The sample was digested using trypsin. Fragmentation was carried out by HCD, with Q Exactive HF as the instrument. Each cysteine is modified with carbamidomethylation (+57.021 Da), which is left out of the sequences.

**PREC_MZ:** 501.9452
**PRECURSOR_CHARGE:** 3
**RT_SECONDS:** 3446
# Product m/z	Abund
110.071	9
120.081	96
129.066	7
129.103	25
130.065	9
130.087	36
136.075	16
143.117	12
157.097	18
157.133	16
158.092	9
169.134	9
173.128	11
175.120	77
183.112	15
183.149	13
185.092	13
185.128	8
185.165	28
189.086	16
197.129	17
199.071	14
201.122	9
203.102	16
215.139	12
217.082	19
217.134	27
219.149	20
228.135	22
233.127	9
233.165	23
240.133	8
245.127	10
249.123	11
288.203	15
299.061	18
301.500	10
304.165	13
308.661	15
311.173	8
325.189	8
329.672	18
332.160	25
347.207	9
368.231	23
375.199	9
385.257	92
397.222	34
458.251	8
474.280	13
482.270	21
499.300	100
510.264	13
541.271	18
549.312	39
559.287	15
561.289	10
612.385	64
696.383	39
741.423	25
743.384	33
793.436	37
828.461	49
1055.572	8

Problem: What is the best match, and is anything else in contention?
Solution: {"TTFVGAVSEINPLR": "confident, 99%"}

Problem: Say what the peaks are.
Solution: {"120.081": "F immonium", "129.066": "int. GA", "129.103": "int. VG-CO", "157.097": "int. VG", "158.092": "y1-NH3", "175.120": "y1", "185.092": "b2-H2O", "189.086": "int. SE-CO", "199.071": "int. SE-H2O", "203.102": "b2", "217.082": "int. SE", "228.135": "int. IN", "249.123": "int. TF", "288.203": "y2", "304.165": "int. FVG", "325.189": "int. INP", "332.160": "b3-H2O", "368.231": "y3-NH3", "385.257": "y3", "482.270": "y4-NH3", "499.300": "y4", "559.287": "b6-H2O", "612.385": "y5", "741.423": "y6", "828.461": "y7", "1055.572": "y10"}

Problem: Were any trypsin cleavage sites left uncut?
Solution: None present.

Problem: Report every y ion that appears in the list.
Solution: y1, y2, y3, y4, y5, y6, y7 and y10.